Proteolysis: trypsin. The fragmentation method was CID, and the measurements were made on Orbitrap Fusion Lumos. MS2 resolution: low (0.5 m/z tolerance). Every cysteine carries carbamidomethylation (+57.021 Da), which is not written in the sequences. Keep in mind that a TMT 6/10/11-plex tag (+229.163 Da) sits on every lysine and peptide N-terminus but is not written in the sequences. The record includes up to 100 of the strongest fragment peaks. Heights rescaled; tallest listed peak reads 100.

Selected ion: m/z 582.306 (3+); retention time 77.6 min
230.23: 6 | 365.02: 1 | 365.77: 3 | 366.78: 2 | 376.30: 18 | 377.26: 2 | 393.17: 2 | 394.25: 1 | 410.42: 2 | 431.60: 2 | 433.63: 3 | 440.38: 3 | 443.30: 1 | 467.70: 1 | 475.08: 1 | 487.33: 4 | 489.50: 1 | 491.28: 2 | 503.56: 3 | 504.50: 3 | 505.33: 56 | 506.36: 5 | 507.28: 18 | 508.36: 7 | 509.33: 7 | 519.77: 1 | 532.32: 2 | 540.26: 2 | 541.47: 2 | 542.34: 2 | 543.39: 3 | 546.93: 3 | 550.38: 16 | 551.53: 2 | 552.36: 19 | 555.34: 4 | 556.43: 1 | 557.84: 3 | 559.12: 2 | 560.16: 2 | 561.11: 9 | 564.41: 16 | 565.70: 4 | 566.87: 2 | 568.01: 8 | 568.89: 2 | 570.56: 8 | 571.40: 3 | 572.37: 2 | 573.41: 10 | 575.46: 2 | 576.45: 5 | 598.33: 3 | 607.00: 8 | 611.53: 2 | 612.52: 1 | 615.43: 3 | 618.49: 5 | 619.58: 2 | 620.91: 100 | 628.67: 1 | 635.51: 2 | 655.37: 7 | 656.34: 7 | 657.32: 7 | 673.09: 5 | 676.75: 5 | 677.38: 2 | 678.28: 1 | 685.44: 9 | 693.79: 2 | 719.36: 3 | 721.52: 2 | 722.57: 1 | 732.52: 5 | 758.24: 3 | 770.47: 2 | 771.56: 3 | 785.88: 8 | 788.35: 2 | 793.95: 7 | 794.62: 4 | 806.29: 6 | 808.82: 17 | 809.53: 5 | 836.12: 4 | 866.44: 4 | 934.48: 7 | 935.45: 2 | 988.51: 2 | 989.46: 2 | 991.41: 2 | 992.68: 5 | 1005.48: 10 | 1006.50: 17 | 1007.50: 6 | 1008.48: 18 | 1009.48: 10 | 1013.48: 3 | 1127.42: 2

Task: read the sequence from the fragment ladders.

Neutral mass 1743.896 Da (precursor m/z 582.306, 3+).

y series, C-terminal end first, starting from the mass of water plus a proton (19.018):
y1 376.30: +357.28 = K(+229.16)
y2 505.33: +129.03 = E
y3 618.49: +113.16 = L/I
y4 732.52: +114.03 = N
Step from the final y ion to the whole peptide (MH+): 1012.38 = an unassigned stretch

The b series goes from the N-terminus, and its starting value is a proton (1.007):
b ion 719.36: +718.35 = an unassigned stretch
b ion 866.44: +147.08 = F
b ion 1013.48: +147.04 = perhaps F, or M(+15.99)

That gives <gap 718.35>F<gap 147.04>NLEK; these steps do not settle the rest. Mass does not tell L from I, so L stands for either.

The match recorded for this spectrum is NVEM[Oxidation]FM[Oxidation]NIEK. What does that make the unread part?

[TMT6plex]-NVEM[Oxidation] weighs 718.352, for the gap of 718.35.
M[Oxidation] weighs 147.035, for the gap of 147.04.
Peptide mass: 1743.894 Da (calculated).

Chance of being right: 0.99
Matched peaks: 620.91 b8++, 505.33 y2, 507.28 b6++, 376.30 y1, 1008.48 y6-H2O, 564.41 b7++, 1009.48 y6-H2O M+1, 685.44 b9++, 618.49 y3, 506.36 y2 M+1, 732.52 y4, 866.44 b5, 487.33 y2-H2O, 719.36 b4, 1013.48 b6, 440.38 y5++, 619.58 y3 M+1, 377.26 y1 M+1